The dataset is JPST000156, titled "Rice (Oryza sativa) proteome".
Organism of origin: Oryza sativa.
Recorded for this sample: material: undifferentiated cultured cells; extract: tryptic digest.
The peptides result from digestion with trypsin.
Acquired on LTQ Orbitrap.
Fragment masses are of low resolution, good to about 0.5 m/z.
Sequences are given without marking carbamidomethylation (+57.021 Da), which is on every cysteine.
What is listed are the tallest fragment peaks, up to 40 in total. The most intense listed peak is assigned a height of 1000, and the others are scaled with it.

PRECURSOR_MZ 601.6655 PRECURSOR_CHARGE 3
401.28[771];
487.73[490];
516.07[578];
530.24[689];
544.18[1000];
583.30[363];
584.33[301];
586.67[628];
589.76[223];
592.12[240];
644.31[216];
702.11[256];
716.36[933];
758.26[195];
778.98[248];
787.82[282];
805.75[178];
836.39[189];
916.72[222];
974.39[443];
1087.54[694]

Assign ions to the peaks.
401.28 y3+ +IIR, 716.36 y6+ +LSD, 787.82 y13++, 974.39 b8+, 487.73 b8++, 1087.54 b9+ +I, 544.18 b9++, 644.31 b11++ +LS, 702.11 b12++ +D, 758.26 b13++ +I, 778.98 y13-H2O++, 836.39 y14-H2O++, 805.75 b14-H2O++, 592.12 b10-H2O++ or b10-NH3++

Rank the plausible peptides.
IDINHFFSILSDIIR
Probability correct: 99%

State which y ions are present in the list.
y3, y6 and y13.